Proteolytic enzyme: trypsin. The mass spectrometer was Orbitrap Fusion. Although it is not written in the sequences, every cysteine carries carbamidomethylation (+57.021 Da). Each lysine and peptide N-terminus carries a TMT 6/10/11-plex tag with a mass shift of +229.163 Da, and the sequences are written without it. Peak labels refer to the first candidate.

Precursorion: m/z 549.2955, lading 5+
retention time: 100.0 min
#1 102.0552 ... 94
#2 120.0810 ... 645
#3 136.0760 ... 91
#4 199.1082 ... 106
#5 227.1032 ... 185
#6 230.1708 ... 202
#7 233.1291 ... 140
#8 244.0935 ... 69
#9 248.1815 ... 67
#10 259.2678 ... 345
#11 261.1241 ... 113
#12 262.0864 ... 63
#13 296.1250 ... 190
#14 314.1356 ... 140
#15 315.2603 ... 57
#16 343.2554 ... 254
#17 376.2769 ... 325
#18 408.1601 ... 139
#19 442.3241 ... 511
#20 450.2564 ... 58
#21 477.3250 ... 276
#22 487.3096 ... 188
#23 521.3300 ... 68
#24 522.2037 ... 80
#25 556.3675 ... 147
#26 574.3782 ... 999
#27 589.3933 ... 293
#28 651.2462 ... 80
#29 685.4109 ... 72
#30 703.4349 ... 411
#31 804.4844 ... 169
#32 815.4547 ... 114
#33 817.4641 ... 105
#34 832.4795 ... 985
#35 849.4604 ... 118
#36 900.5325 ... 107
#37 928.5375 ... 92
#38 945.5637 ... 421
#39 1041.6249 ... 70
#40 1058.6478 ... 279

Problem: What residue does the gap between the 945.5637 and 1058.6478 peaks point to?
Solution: Gap of 113.0841 observed, consistent with residue mass 113.0841 for leucine or isoleucine (L/I).

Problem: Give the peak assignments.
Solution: y1 +K = 376.2769, y2 +T = 477.3250, y3 +P = 574.3782, y5 +NE = 817.4641, b1 +L = 343.2554, b2 +V = 442.3241, b3 +F = 589.3933, b4 +N = 703.4349, b5 +E = 832.4795, b6 +I = 945.5637, b7 +L = 1058.6478, y3-18 = 556.3675, y4-18 = 685.4109, b5-17 = 815.4547, b6-17 = 928.5375, b7-17 = 1041.6249, a1 = 315.2603, a5 = 804.4844, int(PT) = 199.1082, int(PE) = 227.1032, int(PY-28) = 233.1291, int(NE) = 244.0935, int(PY) = 261.1241, int(M[+15.9949]N) = 262.0864, int(PES-18) = 296.1250, int(PES) = 314.1356, int(PYM[+15.9949]) = 408.1601, int(PYM[+15.9949]N) = 522.2037, int(PYM[+15.9949]NE) = 651.2462, imm. E = 102.0552, imm. F = 120.0810, imm. Y = 136.0760, whole tag = 230.1708

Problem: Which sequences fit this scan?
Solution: LVFNEILPESFPYM[+15.9949]NEPTK
Match confidence: 0.99

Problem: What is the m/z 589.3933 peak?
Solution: The peak at m/z 589.3933 belongs to b3, i.e. the first 3 residues (LVF), charge 1+.

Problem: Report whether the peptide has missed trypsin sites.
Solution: No.

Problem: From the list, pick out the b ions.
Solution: b1, b2, b3, b4, b5, b6 and b7.

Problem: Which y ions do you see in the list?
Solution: y1, y2, y3 and y5.